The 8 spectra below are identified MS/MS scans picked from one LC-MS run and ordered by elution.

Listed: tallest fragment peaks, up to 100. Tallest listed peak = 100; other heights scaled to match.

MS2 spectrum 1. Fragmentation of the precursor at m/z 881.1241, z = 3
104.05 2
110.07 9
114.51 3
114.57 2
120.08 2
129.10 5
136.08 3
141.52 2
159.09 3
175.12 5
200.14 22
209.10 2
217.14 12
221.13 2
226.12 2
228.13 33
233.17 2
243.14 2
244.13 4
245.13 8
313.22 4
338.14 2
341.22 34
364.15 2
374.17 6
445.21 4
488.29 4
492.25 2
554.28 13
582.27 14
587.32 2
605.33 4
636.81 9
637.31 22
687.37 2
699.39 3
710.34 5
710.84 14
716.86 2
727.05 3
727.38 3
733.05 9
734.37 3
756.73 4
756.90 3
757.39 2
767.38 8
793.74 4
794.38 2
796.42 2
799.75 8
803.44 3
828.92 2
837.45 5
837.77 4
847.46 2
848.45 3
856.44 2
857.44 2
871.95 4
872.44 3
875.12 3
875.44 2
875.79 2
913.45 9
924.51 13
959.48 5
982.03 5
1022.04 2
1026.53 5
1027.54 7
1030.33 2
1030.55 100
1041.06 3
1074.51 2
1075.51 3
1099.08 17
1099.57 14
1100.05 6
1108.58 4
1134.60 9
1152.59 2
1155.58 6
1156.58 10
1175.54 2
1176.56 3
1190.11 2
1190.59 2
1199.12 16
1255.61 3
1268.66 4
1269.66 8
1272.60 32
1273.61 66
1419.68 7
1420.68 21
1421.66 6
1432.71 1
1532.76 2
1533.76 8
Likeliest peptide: MIEAHPDLELVREPSLSC[+71.0371]VLYR
Confidence: 90%
Labelled peaks: 104.05 = imm M; 110.07 = imm H; 136.08 = imm Y; 175.12 = y1; 217.14 = a2; 245.13 = b2; 374.17 = b3; 445.21 = b4; 554.28 = a5; 582.27 = b5; 756.73 = y19^3+; 767.38 = b13^2+; 794.38 = y6-NH3; 799.75 = y20^3+; 803.44 = y13^2+; 875.12 = parent-H2O^3+; 875.44 = parent-NH3^3+; 924.51 = y7; 959.48 = b17^2+; 982.03 = y16^2+; 1022.04 = y17-NH3^2+; 1030.55 = y17^2+; 1099.08 = y18^2+; 1108.58 = y9; 1134.60 = y19^2+; 1152.59 = b20^2+; 1190.11 = y20-H2O^2+; 1190.59 = y20-NH3^2+; 1199.12 = y20^2+; 1533.76 = b13

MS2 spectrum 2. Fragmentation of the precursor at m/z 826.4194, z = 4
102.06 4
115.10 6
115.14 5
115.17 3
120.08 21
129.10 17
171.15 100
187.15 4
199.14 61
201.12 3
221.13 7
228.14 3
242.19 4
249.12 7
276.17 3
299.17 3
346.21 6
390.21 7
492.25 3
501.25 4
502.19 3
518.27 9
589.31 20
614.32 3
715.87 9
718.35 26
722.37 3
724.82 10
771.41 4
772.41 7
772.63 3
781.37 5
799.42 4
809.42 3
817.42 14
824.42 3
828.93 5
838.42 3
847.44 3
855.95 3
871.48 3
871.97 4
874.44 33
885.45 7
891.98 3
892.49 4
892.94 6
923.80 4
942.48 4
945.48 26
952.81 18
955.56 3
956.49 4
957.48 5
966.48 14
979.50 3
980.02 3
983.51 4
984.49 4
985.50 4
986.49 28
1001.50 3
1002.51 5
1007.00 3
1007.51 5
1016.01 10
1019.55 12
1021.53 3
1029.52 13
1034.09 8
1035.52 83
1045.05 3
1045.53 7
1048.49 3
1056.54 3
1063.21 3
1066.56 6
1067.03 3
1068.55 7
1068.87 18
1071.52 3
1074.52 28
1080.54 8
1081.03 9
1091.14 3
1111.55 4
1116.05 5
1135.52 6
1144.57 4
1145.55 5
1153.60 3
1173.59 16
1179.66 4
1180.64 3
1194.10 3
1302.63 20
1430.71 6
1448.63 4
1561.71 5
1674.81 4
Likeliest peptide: VVFTSDNPRTESPSEILKEVEAGVEAQNTR
Confidence: 99%
Modifications: none
Calculated monoisotopic mass: 3301.6426 Da
Order not shown by the fragments: P8-I16, T29-R30
Labelled peaks: 102.06 = imm E; 120.08 = imm F; 171.15 = a2; 199.14 = b2; 221.13 = internal-FT-CO; 228.14 = internal-AGV; 242.19 = internal-LK; 249.12 = internal-FT; 276.17 = y2; 346.21 = b3; 390.21 = y3; 501.25 = y4-NH3; 518.27 = y4; 589.31 = y5; 715.87 = y13^2+; 718.35 = y6; 772.41 = y14^2+; 817.42 = y7; 847.44 = y23^3+; 874.44 = y8; 885.45 = y24^3+; 923.80 = y25^3+; 945.48 = y9; 952.81 = y26^3+; 986.49 = y27^3+; 1035.52 = y28^3+; 1056.54 = b19-H2O^2+; 1074.52 = y10; 1173.59 = y11; 1302.63 = y12

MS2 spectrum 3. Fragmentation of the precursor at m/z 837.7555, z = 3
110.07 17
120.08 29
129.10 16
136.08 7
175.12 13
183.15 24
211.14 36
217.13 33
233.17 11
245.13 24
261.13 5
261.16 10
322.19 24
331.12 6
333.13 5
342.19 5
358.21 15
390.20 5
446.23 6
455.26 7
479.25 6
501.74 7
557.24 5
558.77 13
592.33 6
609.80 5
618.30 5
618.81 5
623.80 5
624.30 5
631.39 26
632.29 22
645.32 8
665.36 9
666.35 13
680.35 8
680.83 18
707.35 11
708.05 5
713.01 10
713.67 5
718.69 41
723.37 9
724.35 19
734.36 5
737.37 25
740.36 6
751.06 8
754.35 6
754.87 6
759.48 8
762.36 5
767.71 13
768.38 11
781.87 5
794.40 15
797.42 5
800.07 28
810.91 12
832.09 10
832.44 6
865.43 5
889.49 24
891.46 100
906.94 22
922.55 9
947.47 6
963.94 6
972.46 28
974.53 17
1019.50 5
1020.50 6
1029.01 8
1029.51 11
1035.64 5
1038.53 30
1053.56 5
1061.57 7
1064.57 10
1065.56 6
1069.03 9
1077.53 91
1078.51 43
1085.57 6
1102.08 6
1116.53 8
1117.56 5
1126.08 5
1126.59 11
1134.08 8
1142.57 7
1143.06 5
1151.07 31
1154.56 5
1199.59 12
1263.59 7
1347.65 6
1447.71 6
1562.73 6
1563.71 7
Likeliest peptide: IPFPLMHIDTGHNFPETIEFR
Confidence: 99%
Modifications: none
Calculated monoisotopic mass: 2510.2417 Da
Order not shown by the fragments: H7-I8, T10-G11, T17-E19
Labelled peaks: 110.07 = imm H; 120.08 = imm F; 175.12 = y1; 183.15 = a2; 211.14 = b2; 217.13 = internal-PF-CO; 245.13 = internal-PF; 322.19 = y2; 342.19 = internal-PLM; 358.21 = b3; 390.20 = internal-IEF; 446.23 = y7^2+; 455.26 = b4; 479.25 = internal-PLMH; 592.33 = internal-PLMHI; 645.32 = y10^2+; 665.36 = y5; 680.35 = b12^2+; 707.35 = internal-PLMHID; 718.69 = y18^3+; 724.35 = y12^2+; 737.37 = b13^2+; 767.71 = y19^3+; 781.87 = y13^2+; 794.40 = y6; 810.91 = b14^2+; 832.09 = parent-NH3^3+; 891.46 = y7; 906.94 = y15^2+; 963.94 = y16-NH3^2+; 972.46 = y16^2+; 1029.01 = y17^2+; 1029.51 = y17^2+ iso1; 1038.53 = y8; 1064.57 = b9; 1069.03 = y18-NH3^2+; 1077.53 = y18^2+; 1151.07 = y19^2+; 1199.59 = y20^2+; 1447.71 = y12; 1562.73 = y13

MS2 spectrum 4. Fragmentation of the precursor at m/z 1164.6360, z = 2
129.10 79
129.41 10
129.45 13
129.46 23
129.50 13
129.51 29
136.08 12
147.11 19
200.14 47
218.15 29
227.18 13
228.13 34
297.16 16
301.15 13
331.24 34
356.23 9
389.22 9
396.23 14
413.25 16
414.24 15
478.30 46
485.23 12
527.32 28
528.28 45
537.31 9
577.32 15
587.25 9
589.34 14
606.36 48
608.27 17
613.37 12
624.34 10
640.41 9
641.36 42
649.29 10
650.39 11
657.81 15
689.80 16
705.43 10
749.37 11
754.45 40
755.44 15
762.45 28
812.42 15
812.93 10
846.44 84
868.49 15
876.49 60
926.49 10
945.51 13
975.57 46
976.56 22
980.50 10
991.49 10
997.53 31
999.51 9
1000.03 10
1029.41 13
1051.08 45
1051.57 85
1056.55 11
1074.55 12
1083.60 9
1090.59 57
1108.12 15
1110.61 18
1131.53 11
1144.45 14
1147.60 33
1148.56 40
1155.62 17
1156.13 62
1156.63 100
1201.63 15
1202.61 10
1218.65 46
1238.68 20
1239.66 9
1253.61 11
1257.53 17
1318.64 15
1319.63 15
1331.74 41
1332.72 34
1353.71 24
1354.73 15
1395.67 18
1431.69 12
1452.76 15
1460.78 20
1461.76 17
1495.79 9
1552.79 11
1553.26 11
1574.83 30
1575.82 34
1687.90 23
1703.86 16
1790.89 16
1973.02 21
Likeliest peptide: NLKGDLLNELQDVNGVQFLAK
Confidence: 99%
Modifications: none
Calculated monoisotopic mass: 2327.2485 Da
Order not shown by the fragments: N1-L2
Labelled peaks: 129.10 = y1-H2O; 147.11 = y1; 200.14 = a2; 218.15 = y2; 227.18 = internal-LL; 228.13 = b2; 301.15 = internal-KGD; 331.24 = y3; 356.23 = b3; 389.22 = internal-QFL; 396.23 = b4-NH3; 413.25 = b4; 414.24 = internal-LKGD; 478.30 = y4; 485.23 = internal-NELQ; 528.28 = b5; 589.34 = y5-NH3; 606.36 = y5; 613.37 = a6; 624.34 = b6-NH3; 641.36 = b6; 705.43 = y6; 754.45 = b7; 762.45 = y7; 812.42 = b15^2+; 868.49 = b8; 876.49 = y8; 975.57 = y9; 980.50 = b9-NH3; 997.53 = b9; 999.51 = b18^2+; 1051.08 = y19^2+; 1090.59 = y10; 1110.61 = b10; 1155.62 = parent-H2O^2+; 1156.13 = parent-NH3^2+; 1156.63 = parent-NH3^2+ iso1; 1201.63 = y11-NH3; 1218.65 = y11; 1238.68 = b11; 1331.74 = y12; 1353.71 = b12; 1452.76 = b13; 1460.78 = y13; 1574.83 = y14; 1575.82 = y14 iso1; 1687.90 = y15; 1973.02 = y18
Apparently also in the isolation window: KYDEDNTYDITQNVDDMLDEEVPMTEQIK, 3+, precursor 1164.52. Ions: 846.44 = y7; 945.51 = y8; 1029.41 = b8; 1074.55 = y9; 1257.53 = b10

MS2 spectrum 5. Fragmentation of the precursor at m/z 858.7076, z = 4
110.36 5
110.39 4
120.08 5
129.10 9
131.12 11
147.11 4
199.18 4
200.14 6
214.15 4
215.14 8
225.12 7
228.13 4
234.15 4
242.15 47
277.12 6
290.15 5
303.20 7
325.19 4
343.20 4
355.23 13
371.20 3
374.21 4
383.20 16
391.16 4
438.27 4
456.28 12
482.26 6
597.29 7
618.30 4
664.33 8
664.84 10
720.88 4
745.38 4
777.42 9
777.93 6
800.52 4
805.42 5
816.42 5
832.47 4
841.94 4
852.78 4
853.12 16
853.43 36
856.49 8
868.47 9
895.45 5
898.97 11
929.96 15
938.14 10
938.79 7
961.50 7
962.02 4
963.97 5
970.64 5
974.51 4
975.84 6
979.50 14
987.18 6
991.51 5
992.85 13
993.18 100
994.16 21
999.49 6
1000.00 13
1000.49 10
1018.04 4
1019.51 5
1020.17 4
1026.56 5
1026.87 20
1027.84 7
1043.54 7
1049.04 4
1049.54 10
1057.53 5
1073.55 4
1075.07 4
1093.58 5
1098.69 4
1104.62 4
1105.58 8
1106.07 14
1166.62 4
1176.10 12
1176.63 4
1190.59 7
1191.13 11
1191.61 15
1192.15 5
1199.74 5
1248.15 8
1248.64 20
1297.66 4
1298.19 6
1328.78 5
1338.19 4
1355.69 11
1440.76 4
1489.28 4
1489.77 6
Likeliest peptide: IQLTPGLDVDGILVAMADKYKNEDISTIDGVK
Confidence: 90%
Modifications: none
Calculated monoisotopic mass: 3430.7905 Da
Order not shown by the fragments: I1-Q2, P5-D8, D10-I12, M16-D18, K19-K21, N22-D24, I25-D29, G30-V31
Labelled peaks: 129.10 = y1-H2O; 147.11 = y1; 214.15 = a2; 225.12 = b2-NH3; 242.15 = b2; 303.20 = y3; 355.23 = b3; 438.27 = b4-H2O; 456.28 = b4; 805.42 = y14^2+; 832.47 = y8; 963.97 = y17^2+; 992.85 = y28^3+; 999.49 = y18^2+; 1049.04 = y19^2+; 1049.54 = y19^2+ iso1; 1105.58 = y20^2+; 1106.07 = y20^2+ iso1; 1190.59 = y11; 1248.15 = y23^2+; 1297.66 = y24^2+

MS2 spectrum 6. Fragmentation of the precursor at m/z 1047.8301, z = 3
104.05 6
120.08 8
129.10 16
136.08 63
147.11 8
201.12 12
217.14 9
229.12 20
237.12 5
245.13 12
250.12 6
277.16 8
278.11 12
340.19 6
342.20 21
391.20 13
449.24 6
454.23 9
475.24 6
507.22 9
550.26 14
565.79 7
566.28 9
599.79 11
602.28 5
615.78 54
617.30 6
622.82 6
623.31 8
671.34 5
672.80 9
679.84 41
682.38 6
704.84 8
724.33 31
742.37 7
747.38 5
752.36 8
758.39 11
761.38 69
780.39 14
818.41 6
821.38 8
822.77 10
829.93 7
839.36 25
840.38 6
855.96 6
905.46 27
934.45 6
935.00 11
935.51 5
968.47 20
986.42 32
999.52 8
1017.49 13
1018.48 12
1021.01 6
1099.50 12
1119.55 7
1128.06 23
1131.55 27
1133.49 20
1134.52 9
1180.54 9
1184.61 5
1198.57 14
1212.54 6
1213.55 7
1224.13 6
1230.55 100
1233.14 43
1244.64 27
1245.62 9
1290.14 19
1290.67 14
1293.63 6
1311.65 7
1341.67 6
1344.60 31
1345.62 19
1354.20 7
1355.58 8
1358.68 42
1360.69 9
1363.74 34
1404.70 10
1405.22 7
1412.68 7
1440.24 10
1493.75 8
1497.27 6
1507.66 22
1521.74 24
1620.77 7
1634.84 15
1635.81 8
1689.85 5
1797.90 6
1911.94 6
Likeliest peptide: DLIMERFPELNYIYNPFFDC[+71.0371]TNTSK
Confidence: 90%
Labelled peaks: 104.05 = imm M; 120.08 = imm F; 129.10 = y1-H2O; 136.08 = imm Y; 147.11 = y1; 201.12 = a2; 229.12 = b2; 245.13 = internal-IM; 250.12 = internal-NY-CO; 277.16 = internal-YI; 278.11 = internal-NY; 342.20 = b3; 391.20 = internal-LNY; 449.24 = y4; 454.23 = internal-PELN; 566.28 = b9^2+; 602.28 = b5; 615.78 = y10^2+; 617.30 = internal-PELNY; 622.82 = b10^2+; 671.34 = b11-NH3^2+; 672.80 = y11^2+; 679.84 = b11^2+; 724.33 = y6; 752.36 = b12-H2O^2+; 758.39 = b6; 761.38 = b12^2+; 839.36 = y7; 905.46 = b7; 986.42 = y8; 1131.55 = b9; 1133.49 = y9; 1212.54 = y10-H2O; 1213.55 = y10-H2O iso1; 1230.55 = y10; 1244.64 = b10; 1341.67 = b11-NH3; 1344.60 = y11; 1358.68 = b11; 1493.75 = a12; 1507.66 = y12; 1521.74 = b12; 1634.84 = b13; 1797.90 = b14; 1911.94 = b15
Apparently also in the isolation window: TYKMEAPFMVLATQNPIEQEGTYALPEAQLDRFLFK, 4+, precursor 1048.28. Ions: 1099.50 = b9; 1198.57 = b10; 1311.65 = b11; 1363.74 = y11

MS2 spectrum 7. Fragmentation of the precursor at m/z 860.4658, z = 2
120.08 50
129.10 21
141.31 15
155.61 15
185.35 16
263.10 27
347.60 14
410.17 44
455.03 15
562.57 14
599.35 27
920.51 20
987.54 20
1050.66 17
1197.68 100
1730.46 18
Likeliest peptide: FDFLPIALEELGVEK
Confidence: 90%
Modifications: none
Calculated monoisotopic mass: 1718.9131 Da
Order not shown by the fragments: F1-D2, P5-I6, A7-K15
Labelled peaks: 120.08 = imm F; 129.10 = y1-H2O; 263.10 = b2; 410.17 = b3; 599.35 = y11^2+; 987.54 = y9; 1197.68 = y11

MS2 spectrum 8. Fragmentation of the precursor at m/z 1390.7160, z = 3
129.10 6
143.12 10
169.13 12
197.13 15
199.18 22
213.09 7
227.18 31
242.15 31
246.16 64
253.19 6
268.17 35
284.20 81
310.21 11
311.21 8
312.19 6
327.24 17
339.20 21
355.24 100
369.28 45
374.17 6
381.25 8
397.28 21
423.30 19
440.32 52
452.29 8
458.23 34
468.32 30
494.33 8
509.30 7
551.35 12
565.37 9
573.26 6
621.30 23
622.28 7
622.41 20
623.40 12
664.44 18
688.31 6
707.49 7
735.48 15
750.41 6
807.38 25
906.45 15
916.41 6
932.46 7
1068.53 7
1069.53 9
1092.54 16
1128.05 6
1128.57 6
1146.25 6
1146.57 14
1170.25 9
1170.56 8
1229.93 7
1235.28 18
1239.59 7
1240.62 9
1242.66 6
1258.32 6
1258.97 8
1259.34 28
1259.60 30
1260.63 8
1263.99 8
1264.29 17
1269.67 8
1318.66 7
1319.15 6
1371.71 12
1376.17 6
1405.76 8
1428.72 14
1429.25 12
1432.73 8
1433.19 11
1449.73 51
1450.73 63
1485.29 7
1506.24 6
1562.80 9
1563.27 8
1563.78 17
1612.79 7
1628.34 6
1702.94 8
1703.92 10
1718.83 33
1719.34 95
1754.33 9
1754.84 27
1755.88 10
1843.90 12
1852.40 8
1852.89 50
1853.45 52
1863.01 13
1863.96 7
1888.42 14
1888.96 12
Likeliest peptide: LLGIAPVAPDVNFIDDESVDIDGNKIPLFWVWYPDAR
Confidence: 90%
Modifications: none
Calculated monoisotopic mass: 4169.1150 Da
Order not shown by the fragments: P9-D16, E17-K25, P27-L28, P34-D35, A36-R37
Labelled peaks: 199.18 = a2; 227.18 = b2; 242.15 = internal-GIA; 246.16 = y2; 268.17 = internal-APV; 284.20 = b3; 339.20 = internal-GIAP; 355.24 = internal-LGIA; 369.28 = a4; 381.25 = internal-IAPV; 397.28 = b4; 440.32 = a5; 458.23 = y4; 468.32 = b5; 565.37 = b6; 573.26 = internal-PDVNF; 621.30 = y5; 664.44 = b7; 735.48 = b8; 807.38 = y6; 906.45 = y7; 1092.54 = y8; 1239.59 = y9; 1260.63 = y21^2+; 1449.73 = y11; 1450.73 = y11 iso1; 1562.80 = y12

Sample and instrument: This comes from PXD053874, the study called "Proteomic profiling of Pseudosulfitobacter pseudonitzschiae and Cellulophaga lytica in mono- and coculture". Species listed for the study: Cellulophaga lytica and Pseudosulfitobacter pseudonitzschiae. Sample details: material: cells from agar colonies; medium: RMAR agar (1.2% agar). Proteolytic enzyme: trypsin. Instrument used: Orbitrap Exploris 480. Fragmentation used: HCD.